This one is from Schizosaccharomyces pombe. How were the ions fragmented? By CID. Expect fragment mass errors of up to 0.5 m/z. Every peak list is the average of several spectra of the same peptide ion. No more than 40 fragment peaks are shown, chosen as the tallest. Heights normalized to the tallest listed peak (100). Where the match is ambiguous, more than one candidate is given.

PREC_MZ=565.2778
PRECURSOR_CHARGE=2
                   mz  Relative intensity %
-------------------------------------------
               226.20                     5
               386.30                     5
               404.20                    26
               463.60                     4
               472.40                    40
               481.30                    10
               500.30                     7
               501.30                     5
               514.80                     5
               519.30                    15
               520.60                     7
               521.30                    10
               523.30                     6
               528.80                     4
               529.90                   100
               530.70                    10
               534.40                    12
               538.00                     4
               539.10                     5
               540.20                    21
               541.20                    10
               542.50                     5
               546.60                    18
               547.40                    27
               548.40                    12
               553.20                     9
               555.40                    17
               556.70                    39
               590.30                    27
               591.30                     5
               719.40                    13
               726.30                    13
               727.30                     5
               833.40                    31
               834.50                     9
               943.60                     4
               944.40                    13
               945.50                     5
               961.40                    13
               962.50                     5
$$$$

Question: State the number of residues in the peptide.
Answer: Residues: 11.

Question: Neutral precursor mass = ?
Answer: Applying (m/z − 1.00728) × 2 yields 1128.541 Da.

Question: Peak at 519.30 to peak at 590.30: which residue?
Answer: With a residue mass of 71.04, alanine (A) matches the gap of 71.00.

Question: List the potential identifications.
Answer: {"APQNEADGSLK": "confident"}

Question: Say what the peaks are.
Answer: 386.30 [y4-H2O+] | 404.20 [y4+] | 472.40 [y9-H2O++] | 481.30 [y9++] | 519.30 [y5+] | 523.30 [b5-NH3+] | 529.90 [y10++] | 540.20 [b5+] | 541.20 [b5+ 13C] | 556.70 [precursor-H2O++] | 590.30 [y6+] | 591.30 [y6+ 13C] | 719.40 [y7+] | 726.30 [b7+] | 727.30 [b7+ 13C] | 833.40 [y8+] | 834.50 [y8+ 13C] | 944.40 [y9-NH3+] | 945.50 [y9-NH3+ 13C] | 961.40 [y9+] | 962.50 [y9+ 13C]